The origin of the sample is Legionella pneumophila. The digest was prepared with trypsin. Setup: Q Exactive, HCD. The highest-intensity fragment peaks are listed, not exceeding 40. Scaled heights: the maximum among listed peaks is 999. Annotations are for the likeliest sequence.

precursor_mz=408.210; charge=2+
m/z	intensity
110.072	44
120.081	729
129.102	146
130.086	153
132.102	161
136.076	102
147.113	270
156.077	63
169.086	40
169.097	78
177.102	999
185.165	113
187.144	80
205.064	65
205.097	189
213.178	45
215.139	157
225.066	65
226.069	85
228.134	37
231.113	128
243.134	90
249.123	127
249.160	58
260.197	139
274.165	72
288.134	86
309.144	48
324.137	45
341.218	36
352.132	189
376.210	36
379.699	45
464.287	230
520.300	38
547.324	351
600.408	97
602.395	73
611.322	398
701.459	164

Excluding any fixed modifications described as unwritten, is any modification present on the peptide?
Yes, this peptide has oxidation on M3.

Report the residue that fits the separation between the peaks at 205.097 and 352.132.
The step is 147.035; methionine (M) with oxidation has residue mass 147.035 and matches it.

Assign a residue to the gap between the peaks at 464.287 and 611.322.
The observed gap, 147.035, agrees with the residue mass of methionine (M) with oxidation, 147.035.

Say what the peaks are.
| m/z | ion |
|---|---|
| 120.081 | immonium F |
| 129.102 | y1-H2O |
| 130.086 | y1-NH3 |
| 147.113 | y1 |
| 177.102 | a2 |
| 205.064 | internal-M(+15.99)G |
| 205.097 | b2 |
| 260.197 | y2 |
| 288.134 | b3-CH4SO |
| 324.137 | a3 |
| 352.132 | b3 |
| 376.210 | p-CH4SO++ |
| 379.699 | y6++ |
| 464.287 | y4 |
| 547.324 | y5-CH4SO |
| 611.322 | y5 |

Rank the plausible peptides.
GFM(+15.99)GFIK
Confidence: 0.98

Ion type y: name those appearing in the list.
y1, y2, y4, y5 and y6.